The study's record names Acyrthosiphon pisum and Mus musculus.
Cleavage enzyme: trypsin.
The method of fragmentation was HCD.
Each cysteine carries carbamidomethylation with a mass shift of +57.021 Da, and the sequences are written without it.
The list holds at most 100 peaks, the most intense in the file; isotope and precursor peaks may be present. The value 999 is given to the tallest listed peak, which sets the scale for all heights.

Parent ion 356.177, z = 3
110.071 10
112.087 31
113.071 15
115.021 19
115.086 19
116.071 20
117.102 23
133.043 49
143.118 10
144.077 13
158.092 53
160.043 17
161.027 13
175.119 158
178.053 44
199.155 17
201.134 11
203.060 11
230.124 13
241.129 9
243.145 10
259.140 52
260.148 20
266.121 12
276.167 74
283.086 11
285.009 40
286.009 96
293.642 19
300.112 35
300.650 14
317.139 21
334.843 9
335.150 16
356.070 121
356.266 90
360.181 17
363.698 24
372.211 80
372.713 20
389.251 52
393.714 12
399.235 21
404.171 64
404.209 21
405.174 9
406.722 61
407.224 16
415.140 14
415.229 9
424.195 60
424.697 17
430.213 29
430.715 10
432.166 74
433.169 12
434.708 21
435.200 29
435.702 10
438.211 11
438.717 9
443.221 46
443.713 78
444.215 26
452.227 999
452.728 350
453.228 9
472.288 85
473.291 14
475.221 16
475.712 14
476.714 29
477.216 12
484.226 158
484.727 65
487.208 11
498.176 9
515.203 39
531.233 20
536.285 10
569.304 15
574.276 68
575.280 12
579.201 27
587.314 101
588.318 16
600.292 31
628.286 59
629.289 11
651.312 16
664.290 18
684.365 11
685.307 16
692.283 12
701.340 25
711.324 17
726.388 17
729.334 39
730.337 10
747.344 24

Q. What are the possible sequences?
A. VCRDM(+15.99)ITR (confidence 0.99)

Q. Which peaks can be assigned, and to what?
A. 112.09 is immonium R-NH3, 133.04 is immonium C(cam), 158.09 is y1-NH3, 175.12 is y1, 259.14 is y2-NH3, 266.12 is b4++, 276.17 is y2, 334.84 is p-CH4SO+++, 372.21 is y6-CH4SO++, 372.71 is y6-CH4SO++ isotope, 389.25 is y3, 404.21 is y6++, 452.23 is y7-CH4SO++, 452.73 is y7-CH4SO++ isotope, 453.23 is y7-CH4SO++ 2nd isotope, 472.29 is y4-CH4SO, 473.29 is y4-CH4SO isotope, 475.22 is y7-H2O++, 475.71 is y7-NH3++, 484.23 is y7++, 484.73 is y7++ isotope, 531.23 is b4, 536.29 is y4, 587.31 is y5-CH4SO, 588.32 is y5-CH4SO isotope, 651.31 is y5